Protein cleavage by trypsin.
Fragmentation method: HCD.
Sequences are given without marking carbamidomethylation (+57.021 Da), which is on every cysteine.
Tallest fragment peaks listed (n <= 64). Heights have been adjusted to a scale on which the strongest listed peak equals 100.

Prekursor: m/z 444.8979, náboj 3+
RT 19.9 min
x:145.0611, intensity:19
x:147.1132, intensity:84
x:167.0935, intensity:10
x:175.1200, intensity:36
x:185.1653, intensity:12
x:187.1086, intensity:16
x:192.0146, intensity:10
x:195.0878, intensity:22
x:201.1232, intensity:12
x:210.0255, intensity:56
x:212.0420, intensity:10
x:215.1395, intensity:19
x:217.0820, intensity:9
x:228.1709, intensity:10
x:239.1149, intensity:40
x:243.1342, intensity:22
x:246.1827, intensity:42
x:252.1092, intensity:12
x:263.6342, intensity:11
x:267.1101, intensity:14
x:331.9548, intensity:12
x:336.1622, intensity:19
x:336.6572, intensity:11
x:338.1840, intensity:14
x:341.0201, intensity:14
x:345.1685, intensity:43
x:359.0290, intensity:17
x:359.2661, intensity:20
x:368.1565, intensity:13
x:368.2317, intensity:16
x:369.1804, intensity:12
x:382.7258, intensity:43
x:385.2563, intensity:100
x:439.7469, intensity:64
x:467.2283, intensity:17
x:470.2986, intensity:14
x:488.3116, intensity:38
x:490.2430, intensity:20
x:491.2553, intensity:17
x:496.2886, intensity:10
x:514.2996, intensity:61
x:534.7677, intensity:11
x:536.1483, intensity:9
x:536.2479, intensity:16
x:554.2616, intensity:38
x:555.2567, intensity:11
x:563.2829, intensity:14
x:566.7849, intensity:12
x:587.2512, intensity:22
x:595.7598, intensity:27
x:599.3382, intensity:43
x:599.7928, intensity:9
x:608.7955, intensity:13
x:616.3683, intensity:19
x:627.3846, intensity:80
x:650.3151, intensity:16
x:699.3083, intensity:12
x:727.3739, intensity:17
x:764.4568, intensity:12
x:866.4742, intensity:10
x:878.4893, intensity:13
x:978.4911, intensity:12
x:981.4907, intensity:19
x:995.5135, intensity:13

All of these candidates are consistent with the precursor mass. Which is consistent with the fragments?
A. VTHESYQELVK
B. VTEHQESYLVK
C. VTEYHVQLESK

A - VTHESYQELVK. Matched b and y fragment ions: 12 for A, 7 for B and 3 for C.

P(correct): 0.99
Assigned peaks: 147.1132 y1+; 599.3382 y5-NH3+; 246.1827 y2+; 554.2616 b5+; 488.3116 y4+; 359.2661 y3+; 616.3683 y5+; 467.2283 b4+; 536.2479 b5-H2O+; 338.1840 b3+; 470.2986 y4-H2O+; 995.5135 y8+; 608.7955 y10-NH3++; 368.1565 THE internal; 566.7849 y9++; 201.1232 b2+; 978.4911 y8-NH3+; 699.3083 b6-H2O+; 866.4742 y7+; 228.1709 y2-H2O+